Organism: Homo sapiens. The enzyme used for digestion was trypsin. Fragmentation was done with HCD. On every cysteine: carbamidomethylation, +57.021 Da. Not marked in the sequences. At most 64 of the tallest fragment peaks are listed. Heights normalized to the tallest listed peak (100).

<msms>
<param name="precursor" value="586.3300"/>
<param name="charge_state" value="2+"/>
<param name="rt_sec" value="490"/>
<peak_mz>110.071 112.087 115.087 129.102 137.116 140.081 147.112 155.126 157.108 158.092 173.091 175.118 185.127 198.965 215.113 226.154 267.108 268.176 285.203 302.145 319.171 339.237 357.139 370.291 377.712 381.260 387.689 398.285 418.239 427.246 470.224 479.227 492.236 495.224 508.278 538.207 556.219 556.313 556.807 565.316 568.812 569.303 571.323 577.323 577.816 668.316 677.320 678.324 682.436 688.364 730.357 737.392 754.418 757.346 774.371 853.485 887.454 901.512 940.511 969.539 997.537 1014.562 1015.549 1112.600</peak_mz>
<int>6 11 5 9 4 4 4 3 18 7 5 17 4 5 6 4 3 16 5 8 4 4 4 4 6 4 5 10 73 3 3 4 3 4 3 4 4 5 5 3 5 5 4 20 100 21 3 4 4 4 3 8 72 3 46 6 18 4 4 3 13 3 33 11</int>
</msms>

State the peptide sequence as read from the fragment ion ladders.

The precursor ion (m/z 586.3300, charge 2+) has a neutral mass of 1170.645 Da.

With water plus a proton (19.018) as the starting point, the y ladder from the C-terminus reads:
y1 175.118: +156.100 = R
y3 319.171: +144.053 = a gap, perhaps G + S
y4 418.239: +99.068 = V
y(n) 677.320: +259.081 = a gap, perhaps C(+57.02) + V, or M + Q
y(n) 774.371: +97.051 = P
y(n) 887.454: +113.083 = L/I
y(n) 1015.549: +128.095 = K
Subtracting the last y ion from MH+: 156.10 = R

b ladder as read from the N-terminus, with a proton (1.007) as the base:
b2 285.203: +284.196 = a gap, perhaps K + R
b3 398.285: +113.082 = L/I
b(n) 754.418: +356.133 = residues left unassigned
b(n) 853.485: +99.067 = V
b(n) 940.511: +87.026 = S
b(n) 997.537: +57.026 = G
Step from the final b ion to the whole peptide (MH+ - H2O): 156.11 = R

Putting the steps together: RKLP<gap 259.081>VSGR. This is not a full sequence. L = Leu or Ile.

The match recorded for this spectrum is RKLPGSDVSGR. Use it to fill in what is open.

GSD weighs 259.080, for the gap of 259.081.
Calculated mass 1170.647 Da; observed 1170.645 Da.

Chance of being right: 99%
Fragment annotation:
| m/z | ion |
|---|---|
| 112.087 | immonium R-NH3 |
| 157.108 | y1-H2O |
| 158.092 | y1-NH3 |
| 175.118 | y1 |
| 215.113 | y2-NH3 |
| 268.176 | b2-NH3 |
| 285.203 | b2 |
| 302.145 | y3-NH3 |
| 319.171 | y3 |
| 339.237 | internal KLP |
| 357.139 | internal PGSD |
| 370.291 | a3 |
| 377.712 | b7^2+ |
| 381.260 | b3-NH3 |
| 387.689 | y8^2+ |
| 398.285 | b3 |
| 418.239 | y4 |
| 427.246 | b8^2+ |
| 508.278 | y10^2+ |
| 577.323 | parent-H2O^2+ |
| 577.816 | parent-NH3^2+ |
| 677.320 | y7 |
| 737.392 | b7-NH3 |
| 754.418 | b7 |
| 757.346 | y8-NH3 |
| 774.371 | y8 |
| 853.485 | b8 |
| 887.454 | y9 |
| 940.511 | b9 |
| 969.539 | a10 |
| 997.537 | b10 |
| 1015.549 | y10 |